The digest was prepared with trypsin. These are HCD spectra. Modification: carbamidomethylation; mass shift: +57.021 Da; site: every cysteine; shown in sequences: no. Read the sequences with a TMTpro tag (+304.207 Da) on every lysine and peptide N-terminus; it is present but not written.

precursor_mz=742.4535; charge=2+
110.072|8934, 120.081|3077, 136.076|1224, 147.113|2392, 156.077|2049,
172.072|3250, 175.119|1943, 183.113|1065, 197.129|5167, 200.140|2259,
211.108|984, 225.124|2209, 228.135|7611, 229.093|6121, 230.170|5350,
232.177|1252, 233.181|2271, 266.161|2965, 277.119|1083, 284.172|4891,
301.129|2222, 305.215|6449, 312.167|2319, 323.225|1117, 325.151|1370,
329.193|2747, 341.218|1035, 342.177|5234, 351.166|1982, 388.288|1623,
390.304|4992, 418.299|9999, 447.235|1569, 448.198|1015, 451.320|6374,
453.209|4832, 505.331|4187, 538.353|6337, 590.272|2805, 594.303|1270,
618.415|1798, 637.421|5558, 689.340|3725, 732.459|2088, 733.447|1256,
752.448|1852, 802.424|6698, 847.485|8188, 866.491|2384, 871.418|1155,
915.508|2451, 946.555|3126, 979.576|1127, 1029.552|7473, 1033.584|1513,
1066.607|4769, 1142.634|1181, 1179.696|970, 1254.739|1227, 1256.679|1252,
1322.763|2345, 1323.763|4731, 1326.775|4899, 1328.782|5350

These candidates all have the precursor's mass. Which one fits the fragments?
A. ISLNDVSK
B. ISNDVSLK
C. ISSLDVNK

Choose A, ISLNDVSK.

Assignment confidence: secure
Matched peaks: {"305.215": "intact tag", "390.304": "a1", "418.299": "b1", "451.320": "y1", "505.331": "b2", "538.353": "y2", "618.415": "b3", "637.421": "y3", "732.459": "b4", "733.447": "precursor-H2O²⁺", "752.448": "y4", "847.485": "b5", "866.491": "y5", "946.555": "b6", "979.576": "y6", "1033.584": "b7", "1066.607": "y7"}